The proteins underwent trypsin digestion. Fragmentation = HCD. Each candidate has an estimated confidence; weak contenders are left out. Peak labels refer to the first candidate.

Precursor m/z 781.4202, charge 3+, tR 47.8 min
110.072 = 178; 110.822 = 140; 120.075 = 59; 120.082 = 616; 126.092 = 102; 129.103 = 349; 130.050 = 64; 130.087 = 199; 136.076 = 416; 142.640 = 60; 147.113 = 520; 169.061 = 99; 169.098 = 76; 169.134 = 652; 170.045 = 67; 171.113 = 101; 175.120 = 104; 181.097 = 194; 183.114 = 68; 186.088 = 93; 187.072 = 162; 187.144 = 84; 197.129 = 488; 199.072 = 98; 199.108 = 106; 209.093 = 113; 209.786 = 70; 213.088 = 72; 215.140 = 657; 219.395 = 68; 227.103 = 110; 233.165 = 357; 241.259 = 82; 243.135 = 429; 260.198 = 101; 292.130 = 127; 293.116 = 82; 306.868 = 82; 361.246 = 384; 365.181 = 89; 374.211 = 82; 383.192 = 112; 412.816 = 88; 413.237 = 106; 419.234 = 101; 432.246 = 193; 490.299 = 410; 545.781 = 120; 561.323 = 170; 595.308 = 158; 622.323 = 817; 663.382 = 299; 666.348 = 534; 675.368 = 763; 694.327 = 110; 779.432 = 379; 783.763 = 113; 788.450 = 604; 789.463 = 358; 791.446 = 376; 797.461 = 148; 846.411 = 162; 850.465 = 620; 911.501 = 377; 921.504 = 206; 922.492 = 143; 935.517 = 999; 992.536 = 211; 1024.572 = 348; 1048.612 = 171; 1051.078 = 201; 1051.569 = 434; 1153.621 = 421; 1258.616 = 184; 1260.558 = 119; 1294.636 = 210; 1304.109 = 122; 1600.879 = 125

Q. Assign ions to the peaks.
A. 147.113 (y1) | 260.198 (y2) | 361.246 (y3) | 561.323 (y5) | 675.368 (y6) | 788.450 (y7) | 935.517 (y8) | 1048.612 (y9) | 171.113 (b1) | 413.237 (b3) | 663.382 (b5) | 791.446 (b6) | 1294.636 (b11) | 129.103 (y1-H2O) | 130.087 (y1-NH3) | 545.781 (b9-H2O++) | 110.072 (imm(H)) | 120.082 (imm(F))

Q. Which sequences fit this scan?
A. {"[Acetyl]-KELHLQSTEGEIFLNAETIK": "90%"}